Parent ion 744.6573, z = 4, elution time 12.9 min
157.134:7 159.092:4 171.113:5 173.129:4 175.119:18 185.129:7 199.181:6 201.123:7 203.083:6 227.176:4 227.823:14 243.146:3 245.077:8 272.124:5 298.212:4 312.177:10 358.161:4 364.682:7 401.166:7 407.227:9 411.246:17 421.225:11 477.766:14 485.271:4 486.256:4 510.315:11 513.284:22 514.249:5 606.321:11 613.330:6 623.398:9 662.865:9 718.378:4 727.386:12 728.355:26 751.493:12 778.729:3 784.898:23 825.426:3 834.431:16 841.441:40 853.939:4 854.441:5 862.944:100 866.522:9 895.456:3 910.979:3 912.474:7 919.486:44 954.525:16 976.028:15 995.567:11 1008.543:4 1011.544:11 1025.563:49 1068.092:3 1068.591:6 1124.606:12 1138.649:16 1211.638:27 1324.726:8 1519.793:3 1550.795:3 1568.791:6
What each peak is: 175.119 is y(1) +R; 312.177 is y(2) +H; 411.246 is y(3) +V; 510.315 is y(4) +V; 623.398 is y(5) +L; 751.493 is y(6) +K; 866.522 is y(7) +D; 995.567 is y(8) +E; 1124.606 is y(9) +E; 1211.638 is y(10) +S; 606.321 is y(10)++; 1324.726 is y(11) +L; 662.865 is y(11)++; 727.386 is y(12)++ +E; 1568.791 is y(13) +D; 784.898 is y(13)++; 834.431 is y(14)++ +V; 862.944 is y(15)++ +G; 919.486 is y(16)++ +L; 976.028 is y(17)++ +I; 1011.544 is y(18)++ +A; 1068.092 is y(19)++ +I; 243.146 is b(2) +NK; 485.271 is b(4) +EL; 613.330 is b(5) +Q; 728.355 is b(6) +D; 364.682 is b(6)++; 841.441 is b(7) +I; 421.225 is b(7)++; 954.525 is b(8) +I; 477.766 is b(8)++; 1025.563 is b(9) +A; 513.284 is b(9)++; 1138.649 is b(10) +I; 718.378 is y(12)-H2O++; 825.426 is y(14)-H2O++; 853.939 is y(15)-H2O++; 910.979 is y(16)-NH3++; 1008.543 is b(9)-NH3; 157.134 is internal IA-CO; 171.113 is internal LG; 173.129 is internal LS-CO; 185.129 is internal IA; 199.181 is internal II-CO; 201.123 is internal LS; 227.176 is internal II; 245.077 is internal DE; 272.124 is internal GVD; 298.212 is internal IIA; 358.161 is internal DEL; 401.166 is internal GVDE; 486.256 is internal EDKL; 854.441 is y(15)-H2O++ isotope; 1068.591 is y(19)++ isotope
Rank 1: NKELQDIIAILGVDELSEEDKLVVHR (0.99)
PTMs: none; Monoisotopic mass: 2974.5975 Da; Share of listed intensity explained: 93%; Observed mass: 2974.600 Da; Order not shown by the fragments: N1-K2, E3-L4

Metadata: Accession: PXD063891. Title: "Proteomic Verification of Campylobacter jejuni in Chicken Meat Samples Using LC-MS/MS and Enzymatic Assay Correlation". Colonies lysed in urea or SDS loading buffer with heat, short SDS-PAGE stacking into one band, in-gel trypsin digestion, desalting; nanoLC C18 20-min gradient, Orbitrap Exploris 240 positive mode DDA. For digestion, trypsin was used. Tandem mass spectra were obtained on Orbitrap Exploris 240.